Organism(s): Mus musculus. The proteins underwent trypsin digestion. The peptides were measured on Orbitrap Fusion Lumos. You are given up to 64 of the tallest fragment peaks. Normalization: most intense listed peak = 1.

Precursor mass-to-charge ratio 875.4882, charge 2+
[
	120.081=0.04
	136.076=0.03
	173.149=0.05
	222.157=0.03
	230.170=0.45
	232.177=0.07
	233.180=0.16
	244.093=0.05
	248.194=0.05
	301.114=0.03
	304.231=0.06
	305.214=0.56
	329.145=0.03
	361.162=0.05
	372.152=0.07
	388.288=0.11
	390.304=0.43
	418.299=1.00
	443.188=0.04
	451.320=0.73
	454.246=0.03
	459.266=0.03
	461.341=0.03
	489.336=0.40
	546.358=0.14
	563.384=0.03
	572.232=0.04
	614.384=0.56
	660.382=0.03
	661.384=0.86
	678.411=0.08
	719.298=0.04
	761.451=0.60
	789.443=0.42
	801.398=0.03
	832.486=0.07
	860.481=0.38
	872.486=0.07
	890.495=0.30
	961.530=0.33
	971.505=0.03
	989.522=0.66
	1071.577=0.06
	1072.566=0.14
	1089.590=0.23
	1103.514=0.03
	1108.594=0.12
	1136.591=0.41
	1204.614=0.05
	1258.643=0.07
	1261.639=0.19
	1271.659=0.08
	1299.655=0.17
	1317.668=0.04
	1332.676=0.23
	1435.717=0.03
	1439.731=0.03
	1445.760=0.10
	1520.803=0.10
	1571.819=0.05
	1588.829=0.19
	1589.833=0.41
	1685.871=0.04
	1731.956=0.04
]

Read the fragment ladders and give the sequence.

From precursor m/z 875.4882 and charge 2+, the neutral mass comes to 1748.962 Da.

y series read C-terminus first; origin at water plus a proton (19.018):
y1 451.320: +432.302 = K(+304.21)
y2 614.384: +163.064 = Y
y3 761.451: +147.067 = F
y4 890.495: +129.044 = E
y5 961.530: +71.035 = A
y6 1089.590: +128.060 = Q
y7 1204.614: +115.024 = D
y8 1261.639: +57.025 = G
y9 1332.676: +71.037 = A
Between the last y ion and the whole peptide (MH+): 417.29 = L/I with the terminal +304.21

Start at 1.007 (a proton) and follow the b series from the N-terminus:
b1 418.299: +417.292 = L/I with the terminal +304.21
b2 489.336: +71.037 = A
b3 546.358: +57.022 = G
b4 661.384: +115.026 = D
b5 789.443: +128.059 = Q
b6 860.481: +71.038 = A
b7 989.522: +129.041 = E
b8 1136.591: +147.069 = F
b9 1299.655: +163.064 = Y
Subtract the last b ion from the whole peptide (MH+, less water): 432.30 = K(+304.21)

Spectrum assigned to (+304.21)-LAGDQAEFYK(+304.21) (calc. 1748.959 Da). The ladders do not distinguish L from I.

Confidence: 99%
Matched peaks: b1 at 418.299, b4 at 661.384, y1 at 451.320, b7 at 989.522, y3 at 761.451, cleaved tag at 305.214, y2 at 614.384, a1 at 390.304, b5 at 789.443, b8 at 1136.591, b2 at 489.336, b6 at 860.481, y5 at 961.530, y4 at 890.495, y6 at 1089.590, y9 at 1332.676, y8 at 1261.639, b9 at 1299.655, b3 at 546.358, y6-NH3 at 1072.566, a8 at 1108.594, a9 at 1271.659, internal AGDQ at 372.152, a6 at 832.486, y4-H2O at 872.486, y6-H2O at 1071.577, y7 at 1204.614, internal DQ at 244.093, Imm-F at 120.081, a2 at 461.341, Imm-Y at 136.076, b7-H2O at 971.505, internal QAE at 329.145, internal GDQ at 301.114